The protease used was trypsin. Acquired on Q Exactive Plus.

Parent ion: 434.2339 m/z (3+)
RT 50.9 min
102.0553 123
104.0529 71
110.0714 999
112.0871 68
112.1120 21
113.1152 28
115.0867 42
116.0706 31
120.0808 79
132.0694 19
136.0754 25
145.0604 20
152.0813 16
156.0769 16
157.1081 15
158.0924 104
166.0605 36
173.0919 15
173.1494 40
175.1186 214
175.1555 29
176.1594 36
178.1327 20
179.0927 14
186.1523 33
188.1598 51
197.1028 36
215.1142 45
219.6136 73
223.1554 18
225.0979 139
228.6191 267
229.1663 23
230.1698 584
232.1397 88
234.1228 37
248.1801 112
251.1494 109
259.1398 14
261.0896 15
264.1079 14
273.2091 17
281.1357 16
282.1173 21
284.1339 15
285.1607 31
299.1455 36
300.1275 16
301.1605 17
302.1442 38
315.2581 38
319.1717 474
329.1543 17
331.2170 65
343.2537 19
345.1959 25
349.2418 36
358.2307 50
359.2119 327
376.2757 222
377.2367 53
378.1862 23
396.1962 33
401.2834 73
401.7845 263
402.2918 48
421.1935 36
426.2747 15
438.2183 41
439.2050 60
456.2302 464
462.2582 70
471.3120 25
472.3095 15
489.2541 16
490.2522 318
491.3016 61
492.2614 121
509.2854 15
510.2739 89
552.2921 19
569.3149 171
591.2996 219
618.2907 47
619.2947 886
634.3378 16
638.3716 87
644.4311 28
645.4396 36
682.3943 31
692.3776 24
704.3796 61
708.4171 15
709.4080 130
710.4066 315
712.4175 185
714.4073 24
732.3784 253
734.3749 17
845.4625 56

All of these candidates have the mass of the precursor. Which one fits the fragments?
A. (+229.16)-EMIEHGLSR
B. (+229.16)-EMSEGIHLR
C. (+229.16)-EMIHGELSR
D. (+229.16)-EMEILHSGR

(+229.16)-EMEILHSGR, option D. Matched b and y fragment ions: 6 for A, 3 for B, 3 for C and 13 for D.

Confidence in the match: almost certain
Fragment annotation:
175.1186 y1
232.1397 y2
319.1717 y3
456.2302 y4
228.6191 y4^2
569.3149 y5
285.1607 y5^2
682.3943 y6
359.2119 b1
490.2522 b2
619.2947 b3
732.3784 b4
845.4625 b5
157.1081 y1-18
158.0924 y1-17
215.1142 y2-17
301.1605 y3-18
302.1442 y3-17
438.2183 y4-18
439.2050 y4-17
219.6136 y4-18^2
552.2921 y5-17
331.2170 a1
462.2582 a2
591.2996 a3
704.3796 a4
145.0604 internal SG
197.1028 internal HS-28
223.1554 internal LH-28
225.0979 internal HS
251.1494 internal LH
261.0896 internal ME
264.1079 internal HSG-18
282.1173 internal HSG
102.0553 Imm-E
104.0529 Imm-M
110.0714 Imm-H
112.0871 Imm-R-17
230.1698 tag ion